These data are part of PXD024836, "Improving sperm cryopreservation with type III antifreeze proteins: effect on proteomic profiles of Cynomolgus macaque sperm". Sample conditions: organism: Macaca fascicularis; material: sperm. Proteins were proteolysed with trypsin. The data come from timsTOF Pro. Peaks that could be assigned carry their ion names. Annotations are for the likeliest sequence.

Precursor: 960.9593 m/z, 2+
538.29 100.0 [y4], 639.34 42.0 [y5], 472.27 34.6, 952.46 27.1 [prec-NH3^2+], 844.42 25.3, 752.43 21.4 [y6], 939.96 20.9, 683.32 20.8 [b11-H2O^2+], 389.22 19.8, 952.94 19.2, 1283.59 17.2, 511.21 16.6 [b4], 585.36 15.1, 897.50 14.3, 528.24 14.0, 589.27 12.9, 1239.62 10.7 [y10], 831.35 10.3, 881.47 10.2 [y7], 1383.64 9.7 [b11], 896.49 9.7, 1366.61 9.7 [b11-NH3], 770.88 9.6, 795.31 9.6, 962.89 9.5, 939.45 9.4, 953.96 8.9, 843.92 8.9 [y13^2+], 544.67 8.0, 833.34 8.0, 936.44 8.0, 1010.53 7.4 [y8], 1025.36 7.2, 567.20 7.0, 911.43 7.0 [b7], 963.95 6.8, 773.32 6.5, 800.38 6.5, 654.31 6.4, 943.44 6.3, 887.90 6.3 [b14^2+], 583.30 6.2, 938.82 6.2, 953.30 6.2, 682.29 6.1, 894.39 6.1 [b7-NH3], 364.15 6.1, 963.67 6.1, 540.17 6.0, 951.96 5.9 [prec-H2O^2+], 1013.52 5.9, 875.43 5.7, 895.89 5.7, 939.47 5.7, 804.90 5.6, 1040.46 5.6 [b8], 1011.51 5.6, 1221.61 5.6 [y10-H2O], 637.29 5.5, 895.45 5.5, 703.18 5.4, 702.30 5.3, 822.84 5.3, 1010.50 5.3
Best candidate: AYFEK(carb)TQEELTPFFK, probability 90%
Error: -13.8 ppm
Bond coverage: 9 of 14
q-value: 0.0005
Order not shown by the fragments: A1-Y2, F3-E4, T6-Q7, P12-F14